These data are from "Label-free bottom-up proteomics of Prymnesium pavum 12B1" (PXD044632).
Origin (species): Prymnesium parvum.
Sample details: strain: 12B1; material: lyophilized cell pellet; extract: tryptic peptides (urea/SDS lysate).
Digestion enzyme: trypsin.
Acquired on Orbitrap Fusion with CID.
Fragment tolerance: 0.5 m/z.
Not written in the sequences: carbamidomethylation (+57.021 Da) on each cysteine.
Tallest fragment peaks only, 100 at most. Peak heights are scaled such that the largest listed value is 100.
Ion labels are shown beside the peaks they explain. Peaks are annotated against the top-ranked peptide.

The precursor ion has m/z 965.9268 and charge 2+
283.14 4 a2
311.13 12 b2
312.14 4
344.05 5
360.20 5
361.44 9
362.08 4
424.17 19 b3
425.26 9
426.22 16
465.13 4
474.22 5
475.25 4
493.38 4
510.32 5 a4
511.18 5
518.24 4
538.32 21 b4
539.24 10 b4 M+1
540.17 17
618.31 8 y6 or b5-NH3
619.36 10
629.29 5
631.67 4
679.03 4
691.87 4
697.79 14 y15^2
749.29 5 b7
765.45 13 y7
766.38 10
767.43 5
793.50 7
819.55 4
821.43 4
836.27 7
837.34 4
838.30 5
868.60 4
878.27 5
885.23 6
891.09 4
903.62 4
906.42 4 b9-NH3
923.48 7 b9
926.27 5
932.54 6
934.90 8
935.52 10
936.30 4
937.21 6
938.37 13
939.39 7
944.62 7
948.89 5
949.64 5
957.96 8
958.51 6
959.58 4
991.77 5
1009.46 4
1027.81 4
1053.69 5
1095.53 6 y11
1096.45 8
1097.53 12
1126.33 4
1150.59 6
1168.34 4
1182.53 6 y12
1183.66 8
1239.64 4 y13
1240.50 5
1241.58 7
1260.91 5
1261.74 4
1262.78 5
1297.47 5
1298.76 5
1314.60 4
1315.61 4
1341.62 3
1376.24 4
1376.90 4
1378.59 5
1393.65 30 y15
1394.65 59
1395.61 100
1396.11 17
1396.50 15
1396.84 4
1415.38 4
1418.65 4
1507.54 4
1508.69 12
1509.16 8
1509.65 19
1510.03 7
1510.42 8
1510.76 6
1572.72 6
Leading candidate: M[Oxidation]YLNPGGSSAGDFTGVEGR [99%]
Formula: C81H123N23O30S; Monoisotopic mass: 1929.8527 Da; Precursor error: -7.1 ppm; Intensity explained: 20%; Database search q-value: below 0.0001; Species: Prymnesium parvum; Measured neutral mass: 1929.839 Da; Stretches of unproven order: M1-Y2, P5-G6, A10-D12, F13-R19